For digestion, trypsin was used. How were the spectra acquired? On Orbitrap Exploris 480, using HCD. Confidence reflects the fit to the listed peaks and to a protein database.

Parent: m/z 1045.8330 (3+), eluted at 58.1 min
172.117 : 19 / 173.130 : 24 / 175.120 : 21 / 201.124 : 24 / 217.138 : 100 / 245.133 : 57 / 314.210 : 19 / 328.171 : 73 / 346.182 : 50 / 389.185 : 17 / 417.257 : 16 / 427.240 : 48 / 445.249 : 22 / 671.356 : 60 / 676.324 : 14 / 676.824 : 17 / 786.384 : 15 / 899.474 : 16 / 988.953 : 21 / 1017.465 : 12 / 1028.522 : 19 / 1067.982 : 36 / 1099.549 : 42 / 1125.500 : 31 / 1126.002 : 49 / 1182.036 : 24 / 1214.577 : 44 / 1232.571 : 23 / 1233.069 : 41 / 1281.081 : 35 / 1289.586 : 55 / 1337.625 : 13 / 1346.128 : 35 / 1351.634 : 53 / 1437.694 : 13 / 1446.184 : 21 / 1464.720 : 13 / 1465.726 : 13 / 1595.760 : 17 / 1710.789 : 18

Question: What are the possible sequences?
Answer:
#1 MITVLNTIDTGHEDMIHDAELDYYGLR 99%

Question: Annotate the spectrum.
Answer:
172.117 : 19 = unassigned / 173.130 : 24 = internal TV-CO / 175.120 : 21 = y1 / 201.124 : 24 = internal TV / 217.138 : 100 = a2 / 245.133 : 57 = b2 / 314.210 : 19 = internal ITV / 328.171 : 73 = b3-H2O / 346.182 : 50 = b3 / 389.185 : 17 = unassigned / 417.257 : 16 = a4 / 427.240 : 48 = b4-H2O / 445.249 : 22 = b4 / 671.356 : 60 = y5 / 676.324 : 14 = y11 2+ / 676.824 : 17 = y11 2+ iso1 / 786.384 : 15 = y6 / 899.474 : 16 = y7 / 988.953 : 21 = y16 2+ / 1017.465 : 12 = y17 2+ / 1028.522 : 19 = y8 / 1067.982 : 36 = y18 2+ / 1099.549 : 42 = y9 / 1125.500 : 31 = y19 2+ / 1126.002 : 49 = y19 2+ iso1 / 1182.036 : 24 = y20 2+ / 1214.577 : 44 = y10 / 1232.571 : 23 = y21 2+ / 1233.069 : 41 = b22 2+ / 1281.081 : 35 = y22-NH3 2+ / 1289.586 : 55 = y22 2+ / 1337.625 : 13 = y23-NH3 2+ / 1346.128 : 35 = y23 2+ / 1351.634 : 53 = y11 / 1437.694 : 13 = unassigned / 1446.184 : 21 = y25 2+ / 1464.720 : 13 = y12 / 1465.726 : 13 = y12 iso1 / 1595.760 : 17 = y13 / 1710.789 : 18 = y14

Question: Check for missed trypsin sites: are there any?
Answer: None.